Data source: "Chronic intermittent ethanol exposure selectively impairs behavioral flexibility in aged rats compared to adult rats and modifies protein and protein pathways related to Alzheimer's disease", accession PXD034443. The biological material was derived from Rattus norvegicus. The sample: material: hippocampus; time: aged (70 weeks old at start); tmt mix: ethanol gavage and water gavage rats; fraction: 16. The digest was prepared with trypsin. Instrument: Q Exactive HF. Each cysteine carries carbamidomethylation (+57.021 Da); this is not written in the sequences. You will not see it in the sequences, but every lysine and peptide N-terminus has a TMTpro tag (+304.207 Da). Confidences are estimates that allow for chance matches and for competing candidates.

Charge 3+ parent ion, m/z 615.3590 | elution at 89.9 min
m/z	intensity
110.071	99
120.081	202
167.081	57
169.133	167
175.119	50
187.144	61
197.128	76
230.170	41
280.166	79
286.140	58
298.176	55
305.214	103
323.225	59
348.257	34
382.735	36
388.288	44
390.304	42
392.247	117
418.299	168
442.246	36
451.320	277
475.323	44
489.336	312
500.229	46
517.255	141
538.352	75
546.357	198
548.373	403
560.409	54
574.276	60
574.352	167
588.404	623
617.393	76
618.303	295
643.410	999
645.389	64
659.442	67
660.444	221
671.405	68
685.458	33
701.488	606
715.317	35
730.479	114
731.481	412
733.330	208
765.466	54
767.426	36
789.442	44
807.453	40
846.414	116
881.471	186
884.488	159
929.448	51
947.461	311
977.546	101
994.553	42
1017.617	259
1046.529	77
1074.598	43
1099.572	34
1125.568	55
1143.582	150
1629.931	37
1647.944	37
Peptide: IAVLPVTLDTPMNR [99%]
Modified residues: only the fixed ones | Molecular formula: C76[13C]7H143N19[15N]2O23S | Explained intensity: 40% | Backbone bonds with an ion: 11 of 13 | Protein: Dihydropteridine reductase (Qdpr, P11348) | Position in protein: 175-188 | Taxon: Rattus norvegicus | Precursor neutral mass: 1843.055 Da | Peptide ends: one end was not made by the enzyme
Peak assignments: 175.119 [y1], 280.166 [PVT-H2O internal], 298.176 [PVT internal], 305.214 [cleaved tag], 390.304 [a1], 418.299 [b1], 489.336 [b2], 500.229 [y4-NH3], 517.255 [y4], 560.409 [a3], 588.404 [b3], 618.303 [y5], 701.488 [b4], 715.317 [y6-H2O], 733.330 [y6], 846.414 [y7], 929.448 [y8-H2O], 947.461 [y8], 1046.529 [y9], 1125.568 [y10-H2O], 1143.582 [y10]